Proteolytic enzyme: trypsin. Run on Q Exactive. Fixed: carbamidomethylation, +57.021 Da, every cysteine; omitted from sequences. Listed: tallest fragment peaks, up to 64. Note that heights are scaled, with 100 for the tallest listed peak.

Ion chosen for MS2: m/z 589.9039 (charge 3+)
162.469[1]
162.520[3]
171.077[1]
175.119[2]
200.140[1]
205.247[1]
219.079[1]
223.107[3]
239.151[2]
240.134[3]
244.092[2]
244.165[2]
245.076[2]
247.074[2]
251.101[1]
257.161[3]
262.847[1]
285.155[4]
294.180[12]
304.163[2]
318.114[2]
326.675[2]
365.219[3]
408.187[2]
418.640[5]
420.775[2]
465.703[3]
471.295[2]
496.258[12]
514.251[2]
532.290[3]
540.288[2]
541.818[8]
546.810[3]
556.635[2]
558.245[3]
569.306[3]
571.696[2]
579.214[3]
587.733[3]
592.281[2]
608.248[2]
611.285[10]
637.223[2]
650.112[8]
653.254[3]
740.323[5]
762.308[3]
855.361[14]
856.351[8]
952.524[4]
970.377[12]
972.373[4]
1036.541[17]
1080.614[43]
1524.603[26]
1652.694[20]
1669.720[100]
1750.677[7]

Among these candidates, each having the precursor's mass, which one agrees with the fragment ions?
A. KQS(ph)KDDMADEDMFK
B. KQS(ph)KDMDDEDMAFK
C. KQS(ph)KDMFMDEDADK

The answer is B. In terms of matched b and y ions, the counts are 3 for A, 9 for B and 2 for C.

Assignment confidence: very high
Matched peaks: 239.151 b2-18; 240.134 b2-17; 257.161 b2; 285.155 b5-98^2+; 294.180 y2; 318.114 internal DMA; 365.219 y3; 408.187 b7-98^2+; 465.703 b8-98^2+; 496.258 y4; 569.306 b5-98; 579.214 b9^2+; 587.733 b10-98^2+; 611.285 y5; 653.254 b11-98^2+; 740.323 y6; 762.308 b13-98^2+; 855.361 y7; 970.377 y8